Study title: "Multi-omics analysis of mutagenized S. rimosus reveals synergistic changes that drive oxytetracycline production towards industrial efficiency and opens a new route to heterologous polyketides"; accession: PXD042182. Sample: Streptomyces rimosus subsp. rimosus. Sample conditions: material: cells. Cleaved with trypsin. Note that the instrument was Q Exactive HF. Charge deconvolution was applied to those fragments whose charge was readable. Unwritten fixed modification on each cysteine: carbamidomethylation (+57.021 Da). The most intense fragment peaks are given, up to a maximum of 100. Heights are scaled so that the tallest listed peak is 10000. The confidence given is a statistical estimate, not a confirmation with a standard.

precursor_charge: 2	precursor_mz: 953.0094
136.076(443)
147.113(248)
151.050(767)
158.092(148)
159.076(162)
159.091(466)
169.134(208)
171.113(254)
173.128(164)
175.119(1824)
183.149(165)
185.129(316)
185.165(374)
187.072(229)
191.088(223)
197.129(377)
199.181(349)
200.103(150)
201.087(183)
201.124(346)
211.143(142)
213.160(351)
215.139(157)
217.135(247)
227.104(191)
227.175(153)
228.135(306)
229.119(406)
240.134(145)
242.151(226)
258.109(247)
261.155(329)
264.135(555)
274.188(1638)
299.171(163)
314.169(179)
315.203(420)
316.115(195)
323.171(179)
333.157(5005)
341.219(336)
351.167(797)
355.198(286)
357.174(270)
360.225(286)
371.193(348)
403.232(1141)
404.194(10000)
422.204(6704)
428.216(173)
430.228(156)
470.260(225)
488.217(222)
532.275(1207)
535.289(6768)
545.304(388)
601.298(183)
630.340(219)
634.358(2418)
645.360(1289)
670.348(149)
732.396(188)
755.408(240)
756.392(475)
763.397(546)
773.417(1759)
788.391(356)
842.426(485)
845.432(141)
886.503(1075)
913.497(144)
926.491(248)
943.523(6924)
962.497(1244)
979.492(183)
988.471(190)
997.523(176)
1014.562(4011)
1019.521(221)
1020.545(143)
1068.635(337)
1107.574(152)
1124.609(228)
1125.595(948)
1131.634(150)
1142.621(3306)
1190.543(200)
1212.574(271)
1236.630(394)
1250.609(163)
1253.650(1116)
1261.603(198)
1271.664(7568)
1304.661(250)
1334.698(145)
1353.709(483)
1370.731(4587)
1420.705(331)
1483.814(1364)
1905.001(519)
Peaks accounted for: none
Possible identities: no reliable match
Precursor neutral mass: 1904.004 Da